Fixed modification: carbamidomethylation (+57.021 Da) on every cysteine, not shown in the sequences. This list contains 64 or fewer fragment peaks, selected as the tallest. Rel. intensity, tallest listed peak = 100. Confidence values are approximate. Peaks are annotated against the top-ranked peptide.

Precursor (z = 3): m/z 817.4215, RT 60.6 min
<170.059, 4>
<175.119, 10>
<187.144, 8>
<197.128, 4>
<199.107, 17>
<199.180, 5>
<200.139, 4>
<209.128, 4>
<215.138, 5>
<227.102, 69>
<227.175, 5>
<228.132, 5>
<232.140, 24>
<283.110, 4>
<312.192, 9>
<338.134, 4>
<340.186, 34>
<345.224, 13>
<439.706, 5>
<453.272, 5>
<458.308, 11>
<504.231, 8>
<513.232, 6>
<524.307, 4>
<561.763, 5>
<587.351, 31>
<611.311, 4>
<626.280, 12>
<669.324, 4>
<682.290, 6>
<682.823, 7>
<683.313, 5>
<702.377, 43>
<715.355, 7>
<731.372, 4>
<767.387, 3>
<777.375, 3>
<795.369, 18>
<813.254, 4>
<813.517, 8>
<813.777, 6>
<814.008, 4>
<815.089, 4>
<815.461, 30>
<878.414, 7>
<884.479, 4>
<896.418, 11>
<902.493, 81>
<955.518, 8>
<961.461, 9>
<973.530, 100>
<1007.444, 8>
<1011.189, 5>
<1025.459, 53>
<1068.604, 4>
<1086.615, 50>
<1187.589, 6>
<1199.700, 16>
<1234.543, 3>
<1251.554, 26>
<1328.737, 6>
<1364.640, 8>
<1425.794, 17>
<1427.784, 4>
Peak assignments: y9+ = 973.530 | y8+ = 902.493 | int EP = 227.102 | b8+ = 1025.459 | y10+ = 1086.615 | y6+ = 702.377 | int PEI = 340.186 | y5+ = 587.351 | y7+ = 815.461 | b10+ = 1251.554 | y2+ = 232.140 | b6+ = 795.369 | y13+ = 1425.794 | int EP-CO = 199.107 | y11+ = 1199.700 | y3+ = 345.224 | b10++ = 626.280 | b7+ = 896.418 | y4+ = 458.308 | y1+ = 175.119 | b8-H2O++ = 504.231 | int IT-CO = 187.144 | b11+ = 1364.640 | b8-H2O+ = 1007.444 | y9-H2O+ = 955.518 | b7-H2O+ = 878.414 | b11++ = 682.823 | b5+ = 682.290 | y12+ = 1328.737 | b8++ = 513.232 | int PEIL = 453.272 | int NI = 228.132 | int IL-CO = 199.180 | b7-H2O++ = 439.706 | int IT = 215.138 | b9++ = 561.763 | int IL = 227.175 | y8-H2O+ = 884.479 | int NI-CO = 200.139 | int PEILA = 524.307 | int IT-H2O = 197.128 | y10-H2O+ = 1068.604 | a2+ = 283.110
Assignment: M(+31.99)FKENITEPEILASLDELIGR
Assignment confidence: 80%
Precursor neutral mass: 2449.243 Da

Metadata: Enzyme: trypsin. The method of fragmentation was HCD.